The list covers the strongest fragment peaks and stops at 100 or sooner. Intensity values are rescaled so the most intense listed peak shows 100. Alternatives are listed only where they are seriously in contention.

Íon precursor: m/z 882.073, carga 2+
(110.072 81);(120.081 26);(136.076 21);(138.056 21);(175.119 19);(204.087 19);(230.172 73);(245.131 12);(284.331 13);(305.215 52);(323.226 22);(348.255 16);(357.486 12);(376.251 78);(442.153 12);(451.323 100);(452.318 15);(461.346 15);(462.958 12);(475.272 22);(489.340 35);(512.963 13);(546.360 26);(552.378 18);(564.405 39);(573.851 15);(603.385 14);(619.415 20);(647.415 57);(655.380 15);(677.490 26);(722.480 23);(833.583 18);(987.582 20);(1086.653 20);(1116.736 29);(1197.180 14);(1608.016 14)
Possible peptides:
* (tmtpro)-AIGTPSVGVLLK(tmtpro)	near certain, 99%
Bonds covered: 9 of 11
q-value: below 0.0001
Protein match: Protein furry homolog (Fry, E9Q8I9)
Location: 958-969
Protein's organism: Mus musculus
Neutral mass: 1762.131 Da
Residues the ladder does not order: P5-V7
Fragment matches: y1 451.323; b1 376.251; b4 647.415; whole tag 305.215; y2 564.405; b2 489.340; y8 1116.736; b3 546.360; y3 677.490; b8 987.582; b9 1086.653; a4 619.415; y5 833.583; a1 348.255; a2 461.346

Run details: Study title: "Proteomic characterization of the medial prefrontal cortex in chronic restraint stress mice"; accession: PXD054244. The sample material stems from Mus musculus. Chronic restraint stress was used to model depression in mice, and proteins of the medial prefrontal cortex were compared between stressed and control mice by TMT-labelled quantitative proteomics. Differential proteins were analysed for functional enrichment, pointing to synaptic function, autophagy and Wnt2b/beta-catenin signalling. Proteins were digested with trypsin. Spectrometer: Orbitrap Fusion Lumos.